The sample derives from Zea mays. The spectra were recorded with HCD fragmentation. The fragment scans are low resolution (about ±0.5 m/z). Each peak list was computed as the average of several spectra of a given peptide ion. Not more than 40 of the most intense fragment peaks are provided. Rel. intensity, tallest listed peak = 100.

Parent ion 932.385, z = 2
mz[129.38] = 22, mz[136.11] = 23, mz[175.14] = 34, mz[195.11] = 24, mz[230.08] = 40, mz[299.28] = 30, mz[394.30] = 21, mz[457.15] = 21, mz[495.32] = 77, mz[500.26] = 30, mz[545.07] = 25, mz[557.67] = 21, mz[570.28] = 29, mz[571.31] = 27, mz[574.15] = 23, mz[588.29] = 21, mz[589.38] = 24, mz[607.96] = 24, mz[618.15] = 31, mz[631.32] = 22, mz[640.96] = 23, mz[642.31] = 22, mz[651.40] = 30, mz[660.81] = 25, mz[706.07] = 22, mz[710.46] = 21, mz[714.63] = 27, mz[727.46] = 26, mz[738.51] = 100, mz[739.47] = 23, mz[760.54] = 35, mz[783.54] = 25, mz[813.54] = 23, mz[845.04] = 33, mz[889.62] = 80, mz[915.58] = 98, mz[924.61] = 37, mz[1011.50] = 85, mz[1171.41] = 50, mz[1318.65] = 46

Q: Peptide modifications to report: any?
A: Yes, specifically carbamidomethylation on C7 and carbamidomethylation on C14.

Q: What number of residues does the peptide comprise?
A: Residue count: 16.

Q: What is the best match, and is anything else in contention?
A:
1) NDSTQFC[Carbamidomethyl]SWSGVTC[Carbamidomethyl]SK, 99%

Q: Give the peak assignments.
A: 738.51 = y7, 1011.50 = y9, 495.32 = y4, 1171.41 = y10, 1318.65 = y11, 230.08 = b2, 924.61 = y8, 651.40 = y6, 299.28 = b3-H2O, 739.47 = y7 iso1, 394.30 = y3

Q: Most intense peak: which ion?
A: The signal at m/z 738.51 corresponds to y7, namely the last 7 residues (SGVTCSK), charge 1+.

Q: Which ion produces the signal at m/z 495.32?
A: The peak at m/z 495.32 is y4: the last 4 residues (TCSK), charge 1+.

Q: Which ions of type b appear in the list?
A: b2.